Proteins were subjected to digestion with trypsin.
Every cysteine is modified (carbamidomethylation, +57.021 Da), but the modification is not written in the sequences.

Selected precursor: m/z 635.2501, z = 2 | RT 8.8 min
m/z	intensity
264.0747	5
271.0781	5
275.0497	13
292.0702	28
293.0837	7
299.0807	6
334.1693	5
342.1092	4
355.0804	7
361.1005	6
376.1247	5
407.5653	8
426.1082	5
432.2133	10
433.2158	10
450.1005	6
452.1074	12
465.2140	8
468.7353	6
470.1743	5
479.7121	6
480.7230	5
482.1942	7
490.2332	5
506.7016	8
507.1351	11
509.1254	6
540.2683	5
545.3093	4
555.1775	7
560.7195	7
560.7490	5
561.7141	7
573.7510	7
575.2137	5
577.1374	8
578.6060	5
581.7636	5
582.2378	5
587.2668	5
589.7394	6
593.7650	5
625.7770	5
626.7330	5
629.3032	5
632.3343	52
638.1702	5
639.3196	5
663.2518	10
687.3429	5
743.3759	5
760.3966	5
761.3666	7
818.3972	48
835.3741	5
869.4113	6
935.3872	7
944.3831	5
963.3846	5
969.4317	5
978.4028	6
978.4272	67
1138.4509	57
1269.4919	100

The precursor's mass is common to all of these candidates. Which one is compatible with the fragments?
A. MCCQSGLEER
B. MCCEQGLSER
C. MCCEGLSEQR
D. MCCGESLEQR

Option D: MCCGESLEQR. b and y ions matched in the spectrum: 4 for A, 4 for B, 7 for C and 10 for D.

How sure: 0.99
Annotation:
y3: 432.2133
b3: 452.1074
b4: 509.1254
y4: 545.3093
y9-18^2+: 560.7195
p-17^2+: 626.7330
y5: 632.3343
b5: 638.1702
y6-18: 743.3759
y6: 761.3666
y7: 818.3972
y8: 978.4272
y9: 1138.4509
p: 1269.4919